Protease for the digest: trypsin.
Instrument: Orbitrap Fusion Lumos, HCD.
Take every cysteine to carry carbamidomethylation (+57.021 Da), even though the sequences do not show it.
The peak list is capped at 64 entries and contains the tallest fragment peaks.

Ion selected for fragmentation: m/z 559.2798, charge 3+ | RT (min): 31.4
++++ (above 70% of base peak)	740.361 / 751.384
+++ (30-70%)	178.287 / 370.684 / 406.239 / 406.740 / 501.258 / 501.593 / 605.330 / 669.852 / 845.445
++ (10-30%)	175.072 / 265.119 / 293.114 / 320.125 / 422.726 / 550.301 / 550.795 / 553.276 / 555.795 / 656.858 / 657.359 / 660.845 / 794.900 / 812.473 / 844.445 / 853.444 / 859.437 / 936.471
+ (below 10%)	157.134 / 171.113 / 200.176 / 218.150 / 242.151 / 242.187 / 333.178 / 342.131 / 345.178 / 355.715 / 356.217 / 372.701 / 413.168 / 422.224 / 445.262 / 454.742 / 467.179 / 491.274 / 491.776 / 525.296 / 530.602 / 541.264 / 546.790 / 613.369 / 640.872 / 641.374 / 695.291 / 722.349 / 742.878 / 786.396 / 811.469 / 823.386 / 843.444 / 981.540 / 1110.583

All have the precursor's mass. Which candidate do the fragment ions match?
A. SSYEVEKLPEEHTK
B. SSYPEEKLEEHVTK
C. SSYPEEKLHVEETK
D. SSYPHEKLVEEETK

Choose A, SSYEVEKLPEEHTK. Count of matched b and y ions: 16 for A, 4 for B, 4 for C and 4 for D.

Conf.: 99%
Labelled peaks:
- y12++, 751.384
- y6, 740.361
- y11++, 669.852
- y6++, 370.684
- y10++, 605.330
- y12+++ M+1, 501.593
- y12+++, 501.258
- p-H2O+++, 553.276
- b2, 175.072
- y9++, 555.795
- y13++, 794.900
- b3-H2O, 320.125
- int YE, 293.114
- y11-H2O++, 660.845
- y7, 853.444
- b8, 936.471
- int YE-CO, 265.119
- int KL, 242.187
- b4, 467.179
- b7, 823.386
- b6, 695.291
- y6-H2O, 722.349
- y8++ M+1, 491.776
- y9, 1110.583
- y9-H2O++, 546.790
- y8++, 491.274
- y8, 981.540